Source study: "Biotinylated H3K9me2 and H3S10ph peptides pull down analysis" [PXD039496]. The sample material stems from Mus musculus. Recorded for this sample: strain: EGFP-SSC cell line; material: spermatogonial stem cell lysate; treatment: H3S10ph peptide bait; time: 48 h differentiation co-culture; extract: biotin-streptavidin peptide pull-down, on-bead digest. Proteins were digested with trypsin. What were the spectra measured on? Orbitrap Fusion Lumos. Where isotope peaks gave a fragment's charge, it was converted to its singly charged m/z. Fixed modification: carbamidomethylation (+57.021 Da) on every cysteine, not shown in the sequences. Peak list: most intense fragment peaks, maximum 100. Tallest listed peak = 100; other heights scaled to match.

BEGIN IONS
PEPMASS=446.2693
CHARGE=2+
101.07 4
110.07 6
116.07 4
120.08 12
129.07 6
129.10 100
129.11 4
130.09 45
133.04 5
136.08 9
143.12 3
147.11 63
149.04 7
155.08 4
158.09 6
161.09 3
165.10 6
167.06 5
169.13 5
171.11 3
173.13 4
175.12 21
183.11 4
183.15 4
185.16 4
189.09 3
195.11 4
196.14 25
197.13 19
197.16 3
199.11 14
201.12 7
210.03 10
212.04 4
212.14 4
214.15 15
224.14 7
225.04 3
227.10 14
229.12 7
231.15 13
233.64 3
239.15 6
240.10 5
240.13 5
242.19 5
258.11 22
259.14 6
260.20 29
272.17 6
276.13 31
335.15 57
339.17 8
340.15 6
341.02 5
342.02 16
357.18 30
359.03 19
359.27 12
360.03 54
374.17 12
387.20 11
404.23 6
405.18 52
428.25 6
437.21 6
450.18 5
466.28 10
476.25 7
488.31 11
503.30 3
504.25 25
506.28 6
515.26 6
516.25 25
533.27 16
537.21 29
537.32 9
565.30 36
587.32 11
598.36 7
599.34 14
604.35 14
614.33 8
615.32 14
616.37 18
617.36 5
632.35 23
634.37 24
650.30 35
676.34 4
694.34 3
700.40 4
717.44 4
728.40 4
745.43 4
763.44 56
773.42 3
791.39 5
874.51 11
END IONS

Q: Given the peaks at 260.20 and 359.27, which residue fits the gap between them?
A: Gap 99.07: valine (V), residue mass 99.07.

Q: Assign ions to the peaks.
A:
147.11,y1+ +K
260.20,y2+ +I
359.27,y3+ +V
488.31,y4+ +E
616.37,y5+ +Q
763.44,y6+ +F
404.23,b3+ +KFQ
533.27,b4+ +E
632.35,b5+ +V
745.43,b6+ +I
129.10,y1-H2O+
130.09,y1-NH3+
242.19,y2-H2O+
598.36,y5-H2O+
599.34,y5-NH3+
259.14,b2-NH3+
387.20,b3-NH3+
515.26,b4-H2O+
516.25,b4-NH3+
614.33,b5-H2O+
615.32,b5-NH3+
728.40,b6-NH3+
604.35,a5+
717.44,a6+
339.17,int(QEV-H2O)
357.18,int(QEV)
405.18,int(FQE)
504.25,int(FQEV)
101.07,imm Q
120.08,imm F

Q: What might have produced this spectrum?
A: KFQEVIK
ID confidence: 99%

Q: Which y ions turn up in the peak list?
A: y1, y2, y3, y4, y5 and y6.